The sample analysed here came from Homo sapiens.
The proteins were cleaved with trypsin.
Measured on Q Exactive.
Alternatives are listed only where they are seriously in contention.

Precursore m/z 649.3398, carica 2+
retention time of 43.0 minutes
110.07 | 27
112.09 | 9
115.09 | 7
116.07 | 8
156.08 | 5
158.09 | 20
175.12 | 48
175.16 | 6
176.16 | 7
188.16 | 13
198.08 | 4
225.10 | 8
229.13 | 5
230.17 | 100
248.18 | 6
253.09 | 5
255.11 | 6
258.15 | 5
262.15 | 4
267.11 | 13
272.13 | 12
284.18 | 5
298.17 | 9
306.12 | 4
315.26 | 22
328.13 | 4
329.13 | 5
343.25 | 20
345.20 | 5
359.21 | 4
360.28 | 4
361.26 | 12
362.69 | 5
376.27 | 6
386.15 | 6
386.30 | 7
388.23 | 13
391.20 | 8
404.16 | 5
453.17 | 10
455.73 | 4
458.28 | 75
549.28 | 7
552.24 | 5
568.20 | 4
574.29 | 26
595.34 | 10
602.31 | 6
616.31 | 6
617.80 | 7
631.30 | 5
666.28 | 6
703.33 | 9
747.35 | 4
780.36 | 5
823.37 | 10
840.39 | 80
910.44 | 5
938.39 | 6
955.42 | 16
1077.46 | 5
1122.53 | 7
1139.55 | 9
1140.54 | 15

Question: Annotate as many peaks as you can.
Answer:
* 110.07 = H immonium
* 112.09 = R-NH3 immonium
* 158.09 = y1-NH3
* 175.12 = y1
* 225.10 = internal N[+0.9840]H-CO
* 230.17 = cleaved tag
* 253.09 = internal N[+0.9840]H
* 267.11 = internal HE
* 272.13 = y2-NH3
* 315.26 = a1
* 343.25 = b1
* 362.69 = b4²⁺
* 388.23 = y3
* 391.20 = b5²⁺
* 453.17 = internal HEGE
* 455.73 = b6²⁺
* 458.28 = b2
* 574.29 = y5
* 595.34 = b3
* 703.33 = y6
* 823.37 = y7-NH3
* 840.39 = y7
* 910.44 = b6
* 938.39 = y8-NH3
* 955.42 = y8

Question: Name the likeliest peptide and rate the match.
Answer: [+229.1629]-IN[+0.9840]HEGEVNR
Posterior probability: 99%
Runners-up: none close

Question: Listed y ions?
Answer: y1, y3, y5, y6, y7 and y8.

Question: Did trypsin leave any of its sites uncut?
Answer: Count: 0.